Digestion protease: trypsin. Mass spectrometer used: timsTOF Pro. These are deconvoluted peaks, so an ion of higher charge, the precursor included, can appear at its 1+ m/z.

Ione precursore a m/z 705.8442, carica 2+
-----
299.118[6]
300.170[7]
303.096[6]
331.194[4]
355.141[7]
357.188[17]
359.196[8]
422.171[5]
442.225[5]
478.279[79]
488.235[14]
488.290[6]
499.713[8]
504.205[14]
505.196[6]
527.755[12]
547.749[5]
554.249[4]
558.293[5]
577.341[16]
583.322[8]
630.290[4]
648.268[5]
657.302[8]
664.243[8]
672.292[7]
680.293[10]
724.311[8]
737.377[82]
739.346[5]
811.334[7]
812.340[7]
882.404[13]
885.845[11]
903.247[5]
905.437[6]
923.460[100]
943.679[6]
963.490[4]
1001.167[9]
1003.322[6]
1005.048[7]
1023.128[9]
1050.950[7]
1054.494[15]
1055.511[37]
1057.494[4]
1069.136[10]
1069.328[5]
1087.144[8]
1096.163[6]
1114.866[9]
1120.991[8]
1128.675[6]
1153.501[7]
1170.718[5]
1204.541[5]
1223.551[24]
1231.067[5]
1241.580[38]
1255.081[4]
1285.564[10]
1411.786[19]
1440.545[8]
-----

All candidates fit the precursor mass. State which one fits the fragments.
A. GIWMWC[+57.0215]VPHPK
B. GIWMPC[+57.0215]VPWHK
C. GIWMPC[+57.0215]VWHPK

Choose A, GIWMWC[+57.0215]VPHPK.

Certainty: very high, 99%
Identified fragments:
* 478.279 = y4
* 577.341 = y5
* 737.377 = y6
* 923.460 = y7
* 1054.494 = y8
* 527.755 = y8(2+)
* 357.188 = b3
* 488.235 = b4
* 1223.551 = y9-NH3
* 300.170 = int(IW)
* 504.205 = int(WMW)
* 664.243 = int(WMWC[+57.0215])